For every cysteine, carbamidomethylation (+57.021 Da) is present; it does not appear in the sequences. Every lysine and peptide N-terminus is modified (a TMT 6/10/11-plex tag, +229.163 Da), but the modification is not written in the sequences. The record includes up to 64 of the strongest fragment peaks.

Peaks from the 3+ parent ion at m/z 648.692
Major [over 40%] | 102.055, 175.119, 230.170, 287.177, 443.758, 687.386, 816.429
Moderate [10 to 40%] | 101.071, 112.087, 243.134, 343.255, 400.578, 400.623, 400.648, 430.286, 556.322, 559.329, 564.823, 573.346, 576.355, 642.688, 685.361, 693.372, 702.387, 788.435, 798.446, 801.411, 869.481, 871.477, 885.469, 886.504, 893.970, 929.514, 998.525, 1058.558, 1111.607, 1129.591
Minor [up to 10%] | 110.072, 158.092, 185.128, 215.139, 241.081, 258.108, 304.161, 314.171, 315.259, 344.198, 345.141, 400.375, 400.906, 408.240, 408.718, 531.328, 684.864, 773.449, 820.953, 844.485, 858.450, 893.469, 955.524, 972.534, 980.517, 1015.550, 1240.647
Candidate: LSEQELEALELRER (confident)
Formula: C80[13C]4H143N22[15N]O29
Theoretical neutral mass: 1943.0527 Da
Intensity explained: 85%
Cleavages seen: 12 of 13
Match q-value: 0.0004
Protein: RNA-binding protein 5 (Rbm5, B2GV05)
Matched peaks: 101.071 [imm(Q)] | 102.055 [imm(E)] | 112.087 [imm(R-NH3)] | 158.092 [y1-NH3] | 175.119 [y1] | 185.128 [AL internal] | 215.139 [EL-CO internal] | 230.170 [tag ion] | 243.134 [EL internal] | 258.108 [EQ internal] | 287.177 [y4^2] | 304.161 [y2] | 314.171 [LEA internal] | 315.259 [a1] | 343.255 [b1] | 345.141 [SEQ internal] | 408.240 [y6^2] | 430.286 [b2] | 443.758 [y7^2] | 531.328 [a3] | 556.322 [y4-NH3] | 559.329 [b3] | 564.823 [y9^2] | 573.346 [y4] | 642.688 [prec-H2O^3] | 684.864 [y11-NH3^2] | 685.361 [y5-NH3] | 687.386 [b4] | 693.372 [y11^2] | 702.387 [y5] | 788.435 [a5] | 798.446 [y6-NH3] | 801.411 [y13^2] | 816.429 [b5] | 820.953 [b12^2] | 869.481 [y7-NH3] | 885.469 [b13^2] | 886.504 [y7] | 929.514 [b6] | 972.534 [prec^2] | 998.525 [y8-NH3] | 1015.550 [y8] | 1058.558 [b7] | 1111.607 [y9-NH3] | 1129.591 [b8] | 1240.647 [y10-NH3]

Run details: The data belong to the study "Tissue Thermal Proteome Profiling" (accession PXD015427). Sample organism: Rattus norvegicus. enzyme=trypsin. Instrument: Q Exactive, HCD.